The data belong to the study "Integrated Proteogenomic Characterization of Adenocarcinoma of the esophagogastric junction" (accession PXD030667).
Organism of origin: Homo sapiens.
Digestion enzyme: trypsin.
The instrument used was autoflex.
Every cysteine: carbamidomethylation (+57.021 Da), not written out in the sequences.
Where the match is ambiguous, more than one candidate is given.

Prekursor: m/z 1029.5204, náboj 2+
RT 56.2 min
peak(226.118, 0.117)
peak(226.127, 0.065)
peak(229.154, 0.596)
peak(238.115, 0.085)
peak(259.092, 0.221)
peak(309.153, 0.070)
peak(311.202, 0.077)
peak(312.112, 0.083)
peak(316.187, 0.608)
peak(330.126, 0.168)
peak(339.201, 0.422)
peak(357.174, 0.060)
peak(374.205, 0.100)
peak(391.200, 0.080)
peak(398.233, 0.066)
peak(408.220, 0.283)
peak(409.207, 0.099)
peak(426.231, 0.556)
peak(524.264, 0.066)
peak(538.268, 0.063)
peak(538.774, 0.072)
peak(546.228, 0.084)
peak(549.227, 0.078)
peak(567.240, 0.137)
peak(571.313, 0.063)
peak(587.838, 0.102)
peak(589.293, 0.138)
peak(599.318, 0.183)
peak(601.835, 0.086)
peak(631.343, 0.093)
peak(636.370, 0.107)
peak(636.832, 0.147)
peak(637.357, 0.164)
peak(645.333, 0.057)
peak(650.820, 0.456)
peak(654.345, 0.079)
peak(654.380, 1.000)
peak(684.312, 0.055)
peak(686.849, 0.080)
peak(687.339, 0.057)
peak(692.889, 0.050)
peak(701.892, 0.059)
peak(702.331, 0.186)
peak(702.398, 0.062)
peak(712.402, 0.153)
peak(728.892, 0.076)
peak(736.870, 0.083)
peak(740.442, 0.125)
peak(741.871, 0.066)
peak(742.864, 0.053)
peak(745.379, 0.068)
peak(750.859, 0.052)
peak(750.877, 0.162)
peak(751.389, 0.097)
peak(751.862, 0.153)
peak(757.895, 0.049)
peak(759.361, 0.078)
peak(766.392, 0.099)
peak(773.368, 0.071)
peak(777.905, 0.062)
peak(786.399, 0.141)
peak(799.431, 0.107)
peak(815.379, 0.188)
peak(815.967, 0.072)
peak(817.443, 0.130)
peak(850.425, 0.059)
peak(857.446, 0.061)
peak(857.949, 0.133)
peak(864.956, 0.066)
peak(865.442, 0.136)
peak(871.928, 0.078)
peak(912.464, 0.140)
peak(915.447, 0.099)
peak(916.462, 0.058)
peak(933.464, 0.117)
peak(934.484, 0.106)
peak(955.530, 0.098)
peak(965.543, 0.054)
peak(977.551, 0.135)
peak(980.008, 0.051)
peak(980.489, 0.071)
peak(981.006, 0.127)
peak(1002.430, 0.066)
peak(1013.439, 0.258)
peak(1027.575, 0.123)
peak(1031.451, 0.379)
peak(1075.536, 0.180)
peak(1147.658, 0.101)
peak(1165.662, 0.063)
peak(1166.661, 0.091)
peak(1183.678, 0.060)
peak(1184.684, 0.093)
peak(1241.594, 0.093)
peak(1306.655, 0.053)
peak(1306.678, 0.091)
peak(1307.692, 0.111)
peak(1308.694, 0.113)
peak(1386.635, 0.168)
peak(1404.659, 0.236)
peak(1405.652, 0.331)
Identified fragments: y2 +PL at 229.154 | y3 +S at 316.187 | y6 +PQI at 654.380 | y7 +Y at 817.443 | y9 +PL at 1027.575 | y10 +R at 1183.678 | y15^2 at 864.956 | b2 +EE at 259.092 | b3 +A at 330.126 | b9 at 1031.451 | b11 +PL at 1241.594 | b12 +Y at 1404.659 | b14^2 +PQ at 815.379 | b15^2 +I at 871.928 | b16^2 +S at 915.447 | y6-H2O at 636.370 | y6-NH3 at 637.357 | y7-H2O at 799.431 | y10-H2O at 1165.662 | y10-NH3 at 1166.661 | y15-H3PO4^2 at 815.967 | b6-H3PO4 at 567.240 | b9-H3PO4 at 933.464 | b9-H2O at 1013.439 | b12-H3PO4 at 1306.678 | b12-H2O at 1386.635 | b14-H3PO4^2 at 766.392 | internal PQ at 226.118 | internal PQI at 339.201 | internal PLY at 374.205 | internal PQIS at 426.231 | internal PAS[+79.9663]PL at 546.228 | internal PLYPQ at 599.318 | internal PAS[+79.9663]PLR at 702.331 | internal PLYPQI at 712.402 | internal PLRPLY at 740.442 | b12-H3PO4 M+1 at 1307.692 | b12-H3PO4 M+2 at 1308.694 | b12 M+1 at 1405.652
Assignment: EEAPAS[+79.9663]PLRPLYPQISPL
Est. probability: 99%
PTMs: phosphorylation on S6; Formula: C91H145N22O30P; Calculated mass: 2057.0235 Da; Mass error: +1.4 ppm; Share of listed intensity explained: 58%; Bond coverage: 9 of 17; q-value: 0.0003; Organism: Homo sapiens; Precursor neutral mass: 2057.026 Da; Order taken from the database: P4-L8, P10-L11, P13-Q14, P17-L18